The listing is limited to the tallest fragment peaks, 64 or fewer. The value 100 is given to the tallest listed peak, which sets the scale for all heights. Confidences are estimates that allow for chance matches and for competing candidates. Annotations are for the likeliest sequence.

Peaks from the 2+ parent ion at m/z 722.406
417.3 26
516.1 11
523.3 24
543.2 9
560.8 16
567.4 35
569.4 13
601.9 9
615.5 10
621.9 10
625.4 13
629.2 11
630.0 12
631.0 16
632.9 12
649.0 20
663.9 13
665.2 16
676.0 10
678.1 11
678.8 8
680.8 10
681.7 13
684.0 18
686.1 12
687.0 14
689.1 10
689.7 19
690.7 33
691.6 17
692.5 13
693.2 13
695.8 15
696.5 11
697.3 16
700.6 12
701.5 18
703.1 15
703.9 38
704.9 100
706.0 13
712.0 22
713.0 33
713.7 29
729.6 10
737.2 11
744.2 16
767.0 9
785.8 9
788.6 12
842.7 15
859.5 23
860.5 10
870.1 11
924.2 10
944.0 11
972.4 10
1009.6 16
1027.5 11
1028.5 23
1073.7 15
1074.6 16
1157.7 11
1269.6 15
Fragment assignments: 417.3 (y(3)); 516.1 (y(4)); 567.4 (b(6)-H2O); 615.5 (y(5)); 713.0 (prec-H2O²⁺); 859.5 (y(7)); 860.5 (y(7) M+1); 972.4 (y(8)); 1009.6 (b(10)-H2O); 1027.5 (b(10)); 1073.7 (y(9)); 1269.6 (b(12))
Proposed sequence: GVTLTIDEVVELR
Match probability: 0.99
Modified residues: none; Chemical formula: C63H110N16O22; Calculated mass: 1442.7981 Da; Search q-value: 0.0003; Taxon: Eubacterium limosum; Observed mass: 1442.797 Da; Order not shown by the fragments: G1-L4, D7-E8, E11-L12

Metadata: Organism of origin: Eubacterium limosum. Conditions of this sample: strain: ATCC 8486; genome: CP019962.1; material: cells; treatment: gamma-butyrobetaine as growth substrate; dose: 50 mM; medium: defined anaerobic low salt medium. Proteolytic enzyme: trypsin. Instrument used: Orbitrap Fusion. Expect fragment mass errors of up to 0.5 m/z.